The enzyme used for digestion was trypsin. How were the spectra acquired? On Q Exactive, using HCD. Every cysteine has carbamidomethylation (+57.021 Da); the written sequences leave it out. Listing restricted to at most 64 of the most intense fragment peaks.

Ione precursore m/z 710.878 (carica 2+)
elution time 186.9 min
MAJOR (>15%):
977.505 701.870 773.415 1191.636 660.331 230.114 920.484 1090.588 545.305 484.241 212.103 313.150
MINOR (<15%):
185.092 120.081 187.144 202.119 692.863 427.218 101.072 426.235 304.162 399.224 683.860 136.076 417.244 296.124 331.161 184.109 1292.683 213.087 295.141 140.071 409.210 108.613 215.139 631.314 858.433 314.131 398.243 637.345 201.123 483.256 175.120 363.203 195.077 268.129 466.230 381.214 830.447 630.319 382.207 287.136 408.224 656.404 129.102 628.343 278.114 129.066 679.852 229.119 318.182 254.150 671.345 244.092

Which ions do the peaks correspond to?
| m/z | ion |
|---|---|
| 304.162 | y2 +RE |
| 417.244 | y3 +L |
| 545.305 | y4 +Q |
| 660.331 | y5 +D |
| 773.415 | y6 +I |
| 920.484 | y7 +F |
| 977.505 | y8 +G |
| 1090.588 | y9 +L |
| 1191.636 | y10 +T |
| 1292.683 | y11 +T |
| 230.114 | b2 +QT |
| 331.161 | b3 +T |
| 637.345 | b11^2+ |
| 287.136 | y2-NH3 |
| 212.103 | b2-H2O |
| 213.087 | b2-NH3 |
| 313.150 | b3-H2O |
| 314.131 | b3-NH3 |
| 426.235 | b4-H2O |
| 427.218 | b4-NH3 |
| 483.256 | b5-H2O |
| 484.241 | b5-NH3 |
| 630.319 | b6-H2O |
| 631.314 | b6-NH3 |
| 858.433 | b8-H2O |
| 628.343 | b11-H2O^2+ |
| 101.072 | a1 |
| 202.119 | a2 |
| 701.870 | precursor-H2O^2+ |
| 187.144 | TL-CO internal |
| 201.123 | ID-CO internal |
| 215.139 | TL internal |
| 229.119 | ID internal |
| 244.092 | DQ internal |
| 318.182 | LGF internal |
| 120.081 | imm F |

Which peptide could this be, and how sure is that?
1) QTTLGFIDQLRE - high, 99%

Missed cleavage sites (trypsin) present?
The count is 1, after R11.

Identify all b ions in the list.
b2, b3 and b11.